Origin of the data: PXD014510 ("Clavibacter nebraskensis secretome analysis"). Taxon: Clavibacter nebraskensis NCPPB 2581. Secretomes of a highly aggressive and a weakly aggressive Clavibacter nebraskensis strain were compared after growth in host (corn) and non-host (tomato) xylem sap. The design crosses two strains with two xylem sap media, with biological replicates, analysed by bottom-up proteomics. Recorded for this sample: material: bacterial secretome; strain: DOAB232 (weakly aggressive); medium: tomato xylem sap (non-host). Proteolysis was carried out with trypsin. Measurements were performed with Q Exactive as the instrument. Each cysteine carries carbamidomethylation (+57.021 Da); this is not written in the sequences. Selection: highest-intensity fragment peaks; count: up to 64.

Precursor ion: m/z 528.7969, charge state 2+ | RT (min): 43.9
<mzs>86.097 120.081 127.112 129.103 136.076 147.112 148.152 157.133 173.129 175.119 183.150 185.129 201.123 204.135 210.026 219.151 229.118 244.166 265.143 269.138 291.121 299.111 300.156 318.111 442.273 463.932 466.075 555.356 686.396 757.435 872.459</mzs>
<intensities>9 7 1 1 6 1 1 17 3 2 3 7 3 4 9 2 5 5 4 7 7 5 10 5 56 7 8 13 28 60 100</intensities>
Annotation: 175.119 y1 +R; 442.273 y4 +PIG; 555.356 y5 +I; 686.396 y6 +M; 757.435 y7 +A; 872.459 y8 +D; 185.129 b2 +AI; 300.156 b3 +D; 157.133 a2; 201.123 int ID-CO; 229.118 int ID; 318.111 int DAM; 86.097 Imm-L/I
Putative peptide: AIDAMIPIGR
How sure: 0.99
Theoretical neutral mass: 1055.5798 Da
Bonds covered: 6 of 9
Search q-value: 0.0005
Source protein: ATP synthase subunit alpha (atpA, A0AAI9EK26)
Position in protein: 156-165
Precursor neutral mass: 1055.579 Da
Order not fixed by the main ion series: A1-I2, P7-G9